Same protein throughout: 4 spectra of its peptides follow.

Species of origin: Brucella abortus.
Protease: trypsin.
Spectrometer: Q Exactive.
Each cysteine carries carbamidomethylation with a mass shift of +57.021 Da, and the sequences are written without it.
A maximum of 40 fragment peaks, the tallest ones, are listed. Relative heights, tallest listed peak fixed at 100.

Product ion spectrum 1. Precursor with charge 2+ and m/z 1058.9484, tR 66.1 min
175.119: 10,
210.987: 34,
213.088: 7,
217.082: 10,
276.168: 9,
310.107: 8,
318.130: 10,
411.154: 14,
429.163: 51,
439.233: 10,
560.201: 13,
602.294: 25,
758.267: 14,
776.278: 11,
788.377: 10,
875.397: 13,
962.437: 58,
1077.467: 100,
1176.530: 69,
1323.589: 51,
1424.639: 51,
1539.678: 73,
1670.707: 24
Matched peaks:
175.119	y1+
213.088	b2-H2O+
217.082	internal TD
276.168	y2+
318.130	a3+
429.163	b4-H2O+
439.233	y3+
560.201	b5-H2O+
602.294	y4+
776.278	b7-H2O+
788.377	y5+
875.397	y6+
962.437	y7+
1077.467	y8+
1176.530	y9+
1323.589	y10+
1424.639	y11+
1539.678	y12+
1670.707	y13+
Peptide matches:
1. ETDTMDTFVDSSWYYTR [confident, 99%]

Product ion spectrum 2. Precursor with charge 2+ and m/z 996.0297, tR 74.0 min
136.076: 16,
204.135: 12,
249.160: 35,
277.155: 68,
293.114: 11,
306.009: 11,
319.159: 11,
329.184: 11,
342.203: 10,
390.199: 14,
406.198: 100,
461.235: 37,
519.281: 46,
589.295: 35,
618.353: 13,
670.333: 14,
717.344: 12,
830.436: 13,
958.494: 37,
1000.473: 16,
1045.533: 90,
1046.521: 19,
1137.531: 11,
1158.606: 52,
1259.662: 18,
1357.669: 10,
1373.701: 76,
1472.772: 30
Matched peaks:
136.076	immonium Y
204.135	y2+
249.160	a2+
277.155	b2+
293.114	internal YE
319.159	y3+
329.184	internal NTL
342.203	internal ELV
390.199	y4+
406.198	b3+
461.235	y5+
519.281	b4+
589.295	y6+
618.353	b5+
830.436	y8+
958.494	y10+
1045.533	y11+
1158.606	y12+
1259.662	y13+
1373.701	y14+
1472.772	y15+
Peptide matches:
1. LYELVNTLSGALQQAADGK [confident, 99%]

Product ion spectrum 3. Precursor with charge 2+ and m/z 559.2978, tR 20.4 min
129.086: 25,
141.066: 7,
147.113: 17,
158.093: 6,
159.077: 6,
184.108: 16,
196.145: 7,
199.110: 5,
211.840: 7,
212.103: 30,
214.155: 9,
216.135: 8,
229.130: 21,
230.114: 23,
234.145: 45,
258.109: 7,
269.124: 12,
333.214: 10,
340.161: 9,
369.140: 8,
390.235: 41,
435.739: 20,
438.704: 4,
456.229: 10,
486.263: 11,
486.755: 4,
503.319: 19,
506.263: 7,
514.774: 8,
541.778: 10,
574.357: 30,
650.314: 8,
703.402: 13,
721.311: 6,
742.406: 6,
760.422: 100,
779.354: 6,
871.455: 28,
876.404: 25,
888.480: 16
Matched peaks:
141.066	internal GT-H2O
147.113	y1+
159.077	internal GT
212.103	b3-H2O+
216.135	y2-H2O+
230.114	b3+
234.145	y2+
258.109	internal GEA
333.214	y3+
340.161	b4-H2O+
390.235	y4+
435.739	y9-H2O++
486.263	y10-H2O++
486.755	y10-NH3++
503.319	y5+
514.774	y11-H2O++
574.357	y6+
703.402	y7+
742.406	y8-H2O+
760.422	y8+
871.455	y9-NH3+
888.480	y9+
Peptide matches:
1. AGTQGEALGVSK [confident, 99%]

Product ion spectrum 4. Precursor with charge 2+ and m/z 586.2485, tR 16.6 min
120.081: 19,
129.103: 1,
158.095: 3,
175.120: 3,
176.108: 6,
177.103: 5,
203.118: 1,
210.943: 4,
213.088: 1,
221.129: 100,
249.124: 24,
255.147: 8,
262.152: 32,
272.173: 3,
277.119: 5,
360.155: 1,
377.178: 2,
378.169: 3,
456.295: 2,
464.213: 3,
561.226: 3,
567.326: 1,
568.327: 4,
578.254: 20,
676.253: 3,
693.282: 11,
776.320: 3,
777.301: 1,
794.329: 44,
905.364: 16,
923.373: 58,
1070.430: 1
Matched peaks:
120.081	immonium F
158.095	y1-NH3+
175.120	y1+
221.129	a2+
249.124	b2+
262.152	y2+
277.119	internal FE
360.155	b3-H2O+
377.178	y3+
378.169	b3+
464.213	y4+
561.226	y5-NH3+
578.254	y5+
676.253	y6-NH3+
693.282	y6+
776.320	y7-H2O+
777.301	b7-H2O+
794.329	y7+
905.364	y8-H2O+
923.373	y8+
Peptide matches:
1. TFETDNSDSR [confident, 99%]

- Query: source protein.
  Leucine--tRNA ligase (leuS, Q57B80).

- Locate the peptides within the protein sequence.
  TFETDNSDSR (24-33), ETDTMDTFVDSSWYYTR (502-518), AGTQGEALGVSK (700-711), LYELVNTLSGALQQAADGK (736-754).

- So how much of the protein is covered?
  Residues covered: 58; residues in the protein: 877; coverage: 7%.